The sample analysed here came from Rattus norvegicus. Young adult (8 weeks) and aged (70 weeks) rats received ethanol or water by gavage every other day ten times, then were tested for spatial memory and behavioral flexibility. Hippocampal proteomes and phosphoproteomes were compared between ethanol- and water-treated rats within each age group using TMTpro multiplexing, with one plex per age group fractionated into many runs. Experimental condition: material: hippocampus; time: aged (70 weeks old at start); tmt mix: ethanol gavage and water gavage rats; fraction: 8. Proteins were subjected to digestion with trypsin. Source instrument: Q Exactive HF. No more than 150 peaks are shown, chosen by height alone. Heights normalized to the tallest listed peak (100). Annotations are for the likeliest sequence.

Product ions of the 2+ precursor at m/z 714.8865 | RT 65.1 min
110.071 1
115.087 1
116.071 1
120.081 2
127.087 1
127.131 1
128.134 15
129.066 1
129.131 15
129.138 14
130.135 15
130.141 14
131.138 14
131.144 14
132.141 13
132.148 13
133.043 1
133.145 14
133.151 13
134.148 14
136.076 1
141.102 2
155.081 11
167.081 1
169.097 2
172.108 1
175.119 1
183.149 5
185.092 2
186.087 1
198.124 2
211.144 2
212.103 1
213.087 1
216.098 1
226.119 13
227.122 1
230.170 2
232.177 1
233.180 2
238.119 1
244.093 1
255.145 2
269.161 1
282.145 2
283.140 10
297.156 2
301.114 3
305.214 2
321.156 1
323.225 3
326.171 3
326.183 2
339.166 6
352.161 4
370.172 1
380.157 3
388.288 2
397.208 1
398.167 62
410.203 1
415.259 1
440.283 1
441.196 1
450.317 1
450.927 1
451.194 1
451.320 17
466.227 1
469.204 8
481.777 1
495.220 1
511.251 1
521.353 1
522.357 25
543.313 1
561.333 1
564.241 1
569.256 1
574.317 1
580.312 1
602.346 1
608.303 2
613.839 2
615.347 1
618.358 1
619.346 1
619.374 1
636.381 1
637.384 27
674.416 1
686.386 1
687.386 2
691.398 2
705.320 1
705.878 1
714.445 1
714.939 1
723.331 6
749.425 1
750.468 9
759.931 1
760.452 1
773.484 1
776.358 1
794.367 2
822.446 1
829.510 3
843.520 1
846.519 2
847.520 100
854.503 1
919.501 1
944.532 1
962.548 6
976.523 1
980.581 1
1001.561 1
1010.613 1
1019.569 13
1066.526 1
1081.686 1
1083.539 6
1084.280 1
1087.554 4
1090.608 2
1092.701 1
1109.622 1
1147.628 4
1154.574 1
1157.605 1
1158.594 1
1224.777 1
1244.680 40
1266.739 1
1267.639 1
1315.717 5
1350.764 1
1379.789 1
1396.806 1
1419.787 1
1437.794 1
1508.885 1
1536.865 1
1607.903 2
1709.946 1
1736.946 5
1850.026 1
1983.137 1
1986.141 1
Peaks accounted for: 451.320 (y1) | 522.357 (y2) | 637.384 (y3) | 750.468 (y4) | 847.520 (y5) | 962.548 (y6) | 481.777 (y6(2+)) | 1019.569 (y7) | 1090.608 (y8) | 1147.628 (y9) | 574.317 (y9(2+)) | 1244.680 (y10) | 1315.717 (y11) | 185.092 (b2) | 282.145 (b3) | 339.166 (b4) | 410.203 (b5) | 619.374 (y3-H2O) | 829.510 (y5-H2O) | 944.532 (y6-H2O) | 1001.561 (y7-H2O) | 613.839 (y10-H2O(2+)) | 167.081 (b2-H2O) | 321.156 (b4-H2O) | 564.241 (b7-H2O) | 705.878 (p-H2O(2+)) | 127.087 (internal-PG-CO) | 129.066 (internal-GA) | 141.102 (internal-AP-CO) | 155.081 (internal-PG) | 169.097 (internal-AP) | 183.149 (internal-PL-CO) | 186.087 (internal-GAG) | 211.144 (internal-PL) | 213.087 (internal-DP) | 226.119 (internal-APG) | 244.093 (internal-AGD) | 283.140 (internal-PGAG) | 297.156 (internal-APGA) | 301.114 (internal-GAGD) | 326.171 (internal-DPL) | 397.208 (internal-PLDA) | 398.167 (internal-PGAGD) | 441.196 (internal-DPLD) | 495.220 (internal-PGAGDP) | 305.214 (intact tag) | 127.131 (reporter ion) | 128.134 (reporter ion) | 129.131 (reporter ion) | 129.138 (reporter ion) | 130.135 (reporter ion) | 130.141 (reporter ion) | 131.138 (reporter ion) | 131.144 (reporter ion) | 132.141 (reporter ion) | 132.148 (reporter ion) | 133.145 (reporter ion) | 133.151 (reporter ion) | 134.148 (reporter ion) | 227.122 (internal-APG M+1)
Suggested sequence: (ac)-AAPGAGDPLDAK(tmtpro)
How sure: near certain
PTMs: acetylation on the N-terminus and a TMTpro tag on K12; Error: +0.2 ppm; Share of listed intensity explained: 83%; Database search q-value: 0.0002; Order not shown by the fragments: none